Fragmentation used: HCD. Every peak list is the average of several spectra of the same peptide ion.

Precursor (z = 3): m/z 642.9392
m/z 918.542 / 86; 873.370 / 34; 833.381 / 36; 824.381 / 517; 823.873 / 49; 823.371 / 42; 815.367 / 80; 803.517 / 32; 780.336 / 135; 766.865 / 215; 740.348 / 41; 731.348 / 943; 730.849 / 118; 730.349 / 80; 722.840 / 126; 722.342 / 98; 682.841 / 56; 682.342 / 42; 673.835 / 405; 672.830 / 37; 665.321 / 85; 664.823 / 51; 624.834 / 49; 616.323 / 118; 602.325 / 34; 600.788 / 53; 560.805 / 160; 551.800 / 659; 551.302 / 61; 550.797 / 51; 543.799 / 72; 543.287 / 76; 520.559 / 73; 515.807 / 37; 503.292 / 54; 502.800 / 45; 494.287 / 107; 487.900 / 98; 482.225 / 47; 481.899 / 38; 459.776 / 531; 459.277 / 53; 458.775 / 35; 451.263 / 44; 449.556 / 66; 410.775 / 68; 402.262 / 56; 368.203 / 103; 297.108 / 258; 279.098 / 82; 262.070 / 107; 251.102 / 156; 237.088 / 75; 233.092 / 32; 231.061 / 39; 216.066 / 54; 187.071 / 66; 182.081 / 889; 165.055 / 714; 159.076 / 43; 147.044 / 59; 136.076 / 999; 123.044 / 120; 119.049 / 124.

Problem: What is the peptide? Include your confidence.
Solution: [+144.1021]-RK[+144.1021]VMDS[+79.9663]DEDDADY (prob. 0.99)

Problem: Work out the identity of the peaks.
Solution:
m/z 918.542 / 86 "b(5)"; 873.370 / 34 "b(12)^2+"; 833.381 / 36 "?"; 824.381 / 517 "b(12)-98^2+"; 823.873 / 49 "?"; 823.371 / 42 "?"; 815.367 / 80 "?"; 803.517 / 32 "b(4)"; 780.336 / 135 "b(10)^2+"; 766.865 / 215 "b(11)-98^2+"; 740.348 / 41 "?"; 731.348 / 943 "b(10)-98^2+"; 730.849 / 118 "?"; 730.349 / 80 "?"; 722.840 / 126 "?"; 722.342 / 98 "?"; 682.841 / 56 "?"; 682.342 / 42 "?"; 673.835 / 405 "b(9)-98^2+"; 672.830 / 37 "?"; 665.321 / 85 "?"; 664.823 / 51 "?"; 624.834 / 49 "?"; 616.323 / 118 "b(8)-98^2+"; 602.325 / 34 "?"; 600.788 / 53 "b(7)^2+"; 560.805 / 160 "?"; 551.800 / 659 "b(7)-98^2+"; 551.302 / 61 "?"; 550.797 / 51 "?"; 543.799 / 72 "?"; 543.287 / 76 "?"; 520.559 / 73 "?"; 515.807 / 37 "?"; 503.292 / 54 "?"; 502.800 / 45 "?"; 494.287 / 107 "b(6)-98^2+"; 487.900 / 98 "?"; 482.225 / 47 "?"; 481.899 / 38 "?"; 459.776 / 531 "b(5)^2+"; 459.277 / 53 "?"; 458.775 / 35 "?"; 451.263 / 44 "b(5)-17^2+"; 449.556 / 66 "?"; 410.775 / 68 "?"; 402.262 / 56 "b(4)^2+"; 368.203 / 103 "?"; 297.108 / 258 "y(2)"; 279.098 / 82 "y(2)-18"; 262.070 / 107 "?"; 251.102 / 156 "?"; 237.088 / 75 "?"; 233.092 / 32 "?"; 231.061 / 39 "int(DD)"; 216.066 / 54 "?"; 187.071 / 66 "int(DA)"; 182.081 / 889 "y(1)"; 165.055 / 714 "?"; 159.076 / 43 "int(DA-28)"; 147.044 / 59 "?"; 136.076 / 999 "immonium Y"; 123.044 / 120 "?"; 119.049 / 124 "?".

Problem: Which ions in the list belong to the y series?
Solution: y1 and y2.

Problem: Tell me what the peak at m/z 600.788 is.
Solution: The peak at m/z 600.788 is assigned to b(7)^2+, which represents the first 7 residues (RKVMDSD), charge 2+.

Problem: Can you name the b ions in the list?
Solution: b4, b5, b7, b10 and b12.